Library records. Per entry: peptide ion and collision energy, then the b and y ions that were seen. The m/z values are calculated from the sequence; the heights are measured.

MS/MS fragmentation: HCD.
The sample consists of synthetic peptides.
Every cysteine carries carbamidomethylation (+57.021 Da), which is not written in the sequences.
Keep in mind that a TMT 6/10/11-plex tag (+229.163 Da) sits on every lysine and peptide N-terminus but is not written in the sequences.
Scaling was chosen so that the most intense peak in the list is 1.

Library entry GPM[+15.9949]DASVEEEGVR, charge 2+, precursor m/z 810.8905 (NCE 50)
175.119 : 1.000 <y1>
274.187 : 0.090 <y2>
287.192 : 0.570 <b1>
331.209 : 0.750 <y3>
384.244 : 0.050 <b2>
460.251 : 0.380 <y4>
589.294 : 0.220 <y5>
646.307 : 0.080 <b4>
717.344 : 0.030 <b5>
718.337 : 0.050 <y6>
804.376 : 0.040 <b6>
817.405 : 0.150 <y7>
903.444 : 0.010 <b7>
904.437 : 0.060 <y8>
975.474 : 0.220 <y9>
1090.501 : 0.030 <y10>

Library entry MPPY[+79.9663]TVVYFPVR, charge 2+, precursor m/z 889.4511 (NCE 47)
175.119 : 0.870 <y1>
274.187 : 0.030 <y2>
361.211 : 1.000 <b1>
371.240 : 0.610 <y3>
458.263 : 0.140 <b2>
518.309 : 0.350 <y4>
681.372 : 0.360 <y5>
709.349 : 0.320 <y11^2>
780.440 : 0.270 <y6>
798.346 : 0.050 <b4>
879.509 : 0.090 <y7>
899.394 : 0.080 <b5>
980.556 : 0.140 <y8>
998.462 : 0.040 <b6>
1223.586 : 0.050 <y9>
1417.692 : 0.040 <y11>

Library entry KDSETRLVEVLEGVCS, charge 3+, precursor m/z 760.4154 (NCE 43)
106.050 : 0.120 <y1>
266.081 : 0.800 <y2>
294.218 : 0.030 <b1^2>
351.731 : 0.260 <b2^2>
395.247 : 0.020 <b3^2>
459.768 : 0.070 <b4^2>
510.292 : 0.020 <b5^2>
587.428 : 0.090 <b1>
588.343 : 0.150 <b6^2>
644.885 : 0.070 <b7^2>
694.419 : 0.120 <b8^2>
702.455 : 0.270 <b2>
758.940 : 1.000 <b9^2>
789.487 : 0.020 <b3>
808.475 : 0.390 <b10^2>
865.017 : 0.220 <b11^2>
918.530 : 0.100 <b4>
929.538 : 0.250 <b12^2>
958.049 : 0.270 <b13^2>
1019.577 : 0.020 <b5>

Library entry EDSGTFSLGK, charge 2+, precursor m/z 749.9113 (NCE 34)
359.213 : 0.340 <b1>
376.276 : 0.240 <y1>
433.297 : 0.590 <y2>
474.240 : 1.000 <b2>
546.381 : 0.260 <y3>
561.272 : 0.130 <b3>
618.293 : 0.160 <b4>
633.413 : 0.370 <y4>
719.341 : 0.240 <b5>
780.482 : 0.230 <y5>
866.409 : 0.170 <b6>
881.529 : 0.060 <y6>
938.551 : 0.130 <y7>
953.441 : 0.210 <b7>
1025.583 : 0.280 <y8>
1066.525 : 0.120 <b8>
1123.547 : 0.070 <b9>
1140.610 : 0.130 <y9>

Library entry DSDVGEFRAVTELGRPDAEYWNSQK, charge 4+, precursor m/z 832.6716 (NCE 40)
345.197 : 0.350 <b1>
376.276 : 0.510 <y1>
432.229 : 0.100 <b2>
504.334 : 0.150 <y2>
547.256 : 1.000 <b3>
568.283 : 0.110 <b8^2>
591.366 : 0.310 <y3>
603.801 : 0.030 <b9^2>
621.325 : 0.050 <b15^3>
646.325 : 0.180 <b4>
653.335 : 0.020 <b10^2>
692.018 : 0.210 <b17^3>
703.346 : 0.270 <b5>
703.859 : 0.030 <b11^2>
705.409 : 0.240 <y4>
715.697 : 0.020 <b18^3>
758.711 : 0.030 <b19^3>
768.381 : 0.170 <b12^2>
811.910 : 0.020 <y11^2>
824.923 : 0.060 <b13^2>
832.389 : 0.380 <b6>
840.421 : 0.030 <y12^2>
853.433 : 0.080 <b14^2>
891.489 : 0.130 <y5>
896.963 : 0.030 <y13^2>
927.810 : 0.050 <y22^3>
961.484 : 0.040 <y14^2>
979.457 : 0.060 <b7>
1012.008 : 0.030 <y15^2>
1037.524 : 0.040 <b17^2>
1054.552 : 0.050 <y6>
1061.542 : 0.030 <y16^2>
1097.061 : 0.040 <y17^2>
1183.594 : 0.020 <y7>
1254.632 : 0.070 <y8>
1305.664 : 0.020 <b10>
1313.167 : 0.030 <y20^2>
1466.711 : 0.030 <y10>